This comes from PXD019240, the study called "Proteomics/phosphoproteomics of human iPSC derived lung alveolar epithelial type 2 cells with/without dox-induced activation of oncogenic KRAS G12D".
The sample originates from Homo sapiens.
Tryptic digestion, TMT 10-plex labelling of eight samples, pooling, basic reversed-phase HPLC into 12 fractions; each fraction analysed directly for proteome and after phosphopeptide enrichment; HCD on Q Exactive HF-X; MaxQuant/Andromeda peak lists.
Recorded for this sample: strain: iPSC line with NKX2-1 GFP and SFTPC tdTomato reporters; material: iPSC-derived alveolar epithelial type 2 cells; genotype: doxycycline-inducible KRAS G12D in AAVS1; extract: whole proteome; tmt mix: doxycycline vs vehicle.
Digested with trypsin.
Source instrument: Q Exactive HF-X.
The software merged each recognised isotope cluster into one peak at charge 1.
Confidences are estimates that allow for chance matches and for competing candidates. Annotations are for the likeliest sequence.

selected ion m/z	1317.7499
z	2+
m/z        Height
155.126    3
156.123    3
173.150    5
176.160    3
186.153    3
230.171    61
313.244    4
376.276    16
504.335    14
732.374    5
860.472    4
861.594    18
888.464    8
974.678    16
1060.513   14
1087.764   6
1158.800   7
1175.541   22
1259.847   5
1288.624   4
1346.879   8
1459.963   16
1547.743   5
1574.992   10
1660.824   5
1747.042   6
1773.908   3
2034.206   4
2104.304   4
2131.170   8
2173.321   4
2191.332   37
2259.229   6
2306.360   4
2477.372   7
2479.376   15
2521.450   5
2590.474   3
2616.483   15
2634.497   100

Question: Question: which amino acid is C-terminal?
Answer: K, lysine.

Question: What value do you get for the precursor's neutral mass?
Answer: Taking the proton mass 1.00728 off the m/z and then multiplying by 2 gives 2633.485 Da.

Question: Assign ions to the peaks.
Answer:
* 376.276 = y1 +K[TMT6plex]
* 504.335 = y2 +Q
* 861.594 = y3 +K[TMT6plex]
* 974.678 = y4 +L
* 1087.764 = y5 +I
* 1158.800 = y6 +A
* 1259.847 = y7 +T
* 1346.879 = y8 +S
* 1459.963 = y9 +L
* 1574.992 = y10 +D
* 1747.042 = y12 +GD
* 2104.304 = y13 +K[TMT6plex]
* 2191.332 = y14 +S
* 2306.360 = y15 +D
* 2521.450 = y18 +SGA
* 888.464 = b7
* 1060.513 = b9 +GD
* 1175.541 = b10 +D
* 1288.624 = b11 +L
* 1547.743 = b14 +STA
* 1660.824 = b15 +I
* 1773.908 = b16 +L
* 2131.170 = b17 +K[TMT6plex]
* 2259.229 = b18 +Q
* 2173.321 = y14-H2O
* 860.472 = a7
* 2634.497 = parent
* 230.171 = whole tag

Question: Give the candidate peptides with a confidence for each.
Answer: [Acetyl]-ASGADSK[TMT6plex]GDDLSTAILK[TMT6plex]QK[TMT6plex]
Assignment confidence: 99%
Close rivals: none in contention

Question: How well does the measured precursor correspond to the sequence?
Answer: m/z (calc) = 1317.7495; error = +0.3 ppm.

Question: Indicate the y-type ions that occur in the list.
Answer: y1, y2, y3, y4, y5, y6, y7, y8, y9, y10, y12, y13, y14, y15 and y18.

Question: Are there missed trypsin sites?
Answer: Missed cleavage count: 2; located after K7 and K17.